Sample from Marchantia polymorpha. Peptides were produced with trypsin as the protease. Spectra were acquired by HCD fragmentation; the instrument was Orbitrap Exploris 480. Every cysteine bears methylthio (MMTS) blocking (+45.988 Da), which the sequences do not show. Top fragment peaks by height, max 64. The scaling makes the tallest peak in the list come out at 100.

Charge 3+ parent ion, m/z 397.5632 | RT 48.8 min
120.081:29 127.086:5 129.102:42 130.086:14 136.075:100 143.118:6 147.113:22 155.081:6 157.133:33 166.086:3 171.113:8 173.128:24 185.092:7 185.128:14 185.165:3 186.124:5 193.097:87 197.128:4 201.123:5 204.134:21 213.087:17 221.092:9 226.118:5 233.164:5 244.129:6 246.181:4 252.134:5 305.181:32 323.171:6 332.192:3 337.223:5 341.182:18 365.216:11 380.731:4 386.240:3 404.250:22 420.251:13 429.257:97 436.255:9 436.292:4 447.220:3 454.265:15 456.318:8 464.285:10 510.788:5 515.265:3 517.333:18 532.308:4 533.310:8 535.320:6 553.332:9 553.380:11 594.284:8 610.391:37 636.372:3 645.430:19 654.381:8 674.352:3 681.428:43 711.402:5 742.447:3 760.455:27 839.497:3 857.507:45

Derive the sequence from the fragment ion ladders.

Precursor (3+) at m/z 397.5632: neutral mass 1189.668 Da.

y series, reading in from the C-terminus, initial value water plus a proton (19.018):
y1 147.113: +128.095 = K
y2 204.134: +57.021 = G
y3 305.181: +101.047 = T
y4 404.250: +99.069 = V
y5 517.333: +113.083 = L/I
y6 645.430: +128.097 = K
y7 760.455: +115.025 = D
y8 857.507: +97.052 = P
Remaining mass between the last y ion and MH+: 333.17 = a stretch that the mass alone does not identify

The b ions, taken from the N-terminus, build up from a proton (1.007):
b2 171.113: +170.106 = a gap that fits A + V, or G + L/I (order open)
b ion 674.352: +503.239 = a stretch that the mass alone does not identify

Across the two ladders, b 171.113 to the complement of y 857.507: 163.06 = Y

These singly charged ions give only part of the sequence: [170.106 Da]YPDKLVTGK. Read L as L or I.

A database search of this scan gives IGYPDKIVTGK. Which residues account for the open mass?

IG weighs 170.106, for the gap of 170.106.
Total: 1189.671 Da calculated, 1189.668 Da from the precursor.

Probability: 0.99
Labelled peaks: 136.075 [Imm-Y] | 429.257 [y8++] | 193.097 [internal GY-CO] | 857.507 [y8] | 129.102 [y1-H2O] | 305.181 [y3] | 760.455 [y7] | 173.128 [internal VT-CO] | 404.250 [y4] | 147.113 [y1] | 204.134 [y2] | 645.430 [y6] | 517.333 [y5] | 341.182 [internal PDK] | 213.087 [internal PD] | 454.265 [internal PDKI] | 130.086 [y1-NH3] | 420.251 [y8-H2O++] | 221.092 [internal GY] | 553.332 [internal PDKIV] | 654.381 [internal PDKIVT] | 171.113 [b2] | 185.092 [internal PD-CO] | 143.118 [a2] | 244.129 [internal DK] | 201.123 [internal VT] | 510.788 [y9++] | 186.124 [y2-H2O] | 380.731 [y7++] | 742.447 [y7-H2O] | 674.352 [b6] | 839.497 [y8-H2O] | 386.240 [y4-H2O]